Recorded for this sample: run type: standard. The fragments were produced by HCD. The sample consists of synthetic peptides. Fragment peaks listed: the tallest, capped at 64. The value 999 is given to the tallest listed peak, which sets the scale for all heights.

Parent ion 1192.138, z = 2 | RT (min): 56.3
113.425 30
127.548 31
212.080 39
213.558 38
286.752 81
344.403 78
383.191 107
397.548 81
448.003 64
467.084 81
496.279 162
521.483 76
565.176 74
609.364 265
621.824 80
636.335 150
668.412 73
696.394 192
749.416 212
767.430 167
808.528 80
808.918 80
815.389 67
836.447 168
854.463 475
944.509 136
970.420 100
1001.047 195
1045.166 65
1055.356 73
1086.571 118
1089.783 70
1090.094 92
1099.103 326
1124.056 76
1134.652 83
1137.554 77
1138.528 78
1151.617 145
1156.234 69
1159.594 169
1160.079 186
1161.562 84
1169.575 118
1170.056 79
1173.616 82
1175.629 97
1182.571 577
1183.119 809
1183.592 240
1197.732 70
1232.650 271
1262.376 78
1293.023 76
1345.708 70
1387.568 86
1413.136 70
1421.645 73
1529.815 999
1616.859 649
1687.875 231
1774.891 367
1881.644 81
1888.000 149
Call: DAPVLLSASPSLGSLELQDLTTR
ID confidence: very likely, 90%
Theoretical neutral mass: 2382.2642 Da | Bonds covered: 10 of 22 | Precursor neutral mass: 2382.261 Da | Residues whose order the peaks leave open: D1-A2, P3-V4, P10-S11, S14-R23
Marked peaks:
- 1529.815: y14
- 1183.119: prec-H2O++
- 1616.859: y15
- 854.463: b9
- 1774.891: y17
- 1099.103: y21++
- 1232.650: y11
- 609.364: b6
- 1687.875: y16
- 749.416: b8-H2O
- 1001.047: y19++
- 696.394: b7
- 836.447: b9-H2O
- 767.430: b8
- 496.279: b5
- 1888.000: y18
- 1151.617: b12
- 944.509: y18++
- 383.191: b4
- 1175.629: y10
- 1090.094: y21-H2O++
- 808.918: y15++
- 1345.708: y12